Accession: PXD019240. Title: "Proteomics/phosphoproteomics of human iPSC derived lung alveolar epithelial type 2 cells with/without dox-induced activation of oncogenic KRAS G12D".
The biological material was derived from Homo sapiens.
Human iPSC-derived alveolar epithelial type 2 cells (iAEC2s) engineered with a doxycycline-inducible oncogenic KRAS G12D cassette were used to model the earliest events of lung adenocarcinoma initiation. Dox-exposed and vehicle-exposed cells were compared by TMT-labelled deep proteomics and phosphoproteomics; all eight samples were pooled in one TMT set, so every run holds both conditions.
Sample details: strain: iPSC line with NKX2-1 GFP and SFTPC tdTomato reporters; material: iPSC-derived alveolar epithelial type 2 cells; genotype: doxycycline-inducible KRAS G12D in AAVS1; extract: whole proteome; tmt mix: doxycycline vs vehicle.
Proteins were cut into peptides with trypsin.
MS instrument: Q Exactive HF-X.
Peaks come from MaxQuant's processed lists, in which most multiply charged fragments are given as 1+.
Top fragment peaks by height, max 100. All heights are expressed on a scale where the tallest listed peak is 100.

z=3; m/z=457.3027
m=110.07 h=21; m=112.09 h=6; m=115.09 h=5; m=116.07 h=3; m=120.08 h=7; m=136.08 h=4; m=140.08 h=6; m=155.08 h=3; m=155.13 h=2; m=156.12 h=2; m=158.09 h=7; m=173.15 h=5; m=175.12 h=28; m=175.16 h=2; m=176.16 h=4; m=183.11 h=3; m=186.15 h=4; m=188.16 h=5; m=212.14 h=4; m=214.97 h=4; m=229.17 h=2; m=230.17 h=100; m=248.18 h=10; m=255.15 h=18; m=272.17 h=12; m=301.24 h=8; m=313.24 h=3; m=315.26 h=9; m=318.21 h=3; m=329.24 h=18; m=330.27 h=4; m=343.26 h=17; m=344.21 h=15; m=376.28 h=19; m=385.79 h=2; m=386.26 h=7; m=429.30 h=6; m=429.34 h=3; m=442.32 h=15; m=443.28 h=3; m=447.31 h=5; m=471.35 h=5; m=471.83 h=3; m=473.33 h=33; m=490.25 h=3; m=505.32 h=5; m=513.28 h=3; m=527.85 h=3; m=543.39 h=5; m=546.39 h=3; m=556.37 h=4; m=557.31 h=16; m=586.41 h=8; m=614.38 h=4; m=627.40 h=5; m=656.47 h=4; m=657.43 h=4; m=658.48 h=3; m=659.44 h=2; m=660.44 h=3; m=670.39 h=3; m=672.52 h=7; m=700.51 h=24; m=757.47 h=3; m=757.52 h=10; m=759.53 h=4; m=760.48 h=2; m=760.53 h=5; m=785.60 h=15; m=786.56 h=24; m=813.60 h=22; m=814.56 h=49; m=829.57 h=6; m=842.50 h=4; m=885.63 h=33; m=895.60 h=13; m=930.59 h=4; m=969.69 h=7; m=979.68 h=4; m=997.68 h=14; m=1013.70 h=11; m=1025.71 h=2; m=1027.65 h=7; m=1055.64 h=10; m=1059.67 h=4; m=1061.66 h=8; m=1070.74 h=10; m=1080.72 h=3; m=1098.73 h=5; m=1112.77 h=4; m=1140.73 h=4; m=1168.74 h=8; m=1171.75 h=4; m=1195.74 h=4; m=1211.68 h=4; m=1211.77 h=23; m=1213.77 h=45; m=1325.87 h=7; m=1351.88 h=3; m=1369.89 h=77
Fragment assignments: 175.12 is y_1 +R | 272.17 is y_2 +P | 557.31 is y_5 +PST | 670.39 is y_6 +I | 1027.65 is y_7 +K[TMT6plex] | 343.26 is b_1 +[TMT6plex]-I | 700.51 is b_2 +K[TMT6plex] | 813.60 is b_3 +I | 997.68 is b_5 +PS | 1098.73 is b_6 +T | 158.09 is y_1-NH3 | 255.15 is y_2-NH3 | 505.32 is y_7-H2O²⁺ | 447.31 is b_4-NH3²⁺ | 979.68 is b_5-H2O | 1080.72 is b_6-H2O | 315.26 is a_1 | 672.52 is a_2 | 785.60 is a_3 | 969.69 is a_5 | 1070.74 is a_6 | 1369.89 is p | 112.09 is imm(R-NH3) | 230.17 is cleaved tag
ID: [TMT6plex]-IK[TMT6plex]IPSTPR, near certain, 99%
Modified residues: a TMT 6/10/11-plex tag on the N-terminus and a TMT 6/10/11-plex tag on K2
Elemental formula: C57[13C]8H114N14[15N]2O15
Monoisotopic mass: 1368.8859 Da
Precursor mass error: +0.3 ppm
Bonds covered: 6 of 7
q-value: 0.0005
Observed mass: 1368.886 Da
Order not shown by the fragments: P4-S5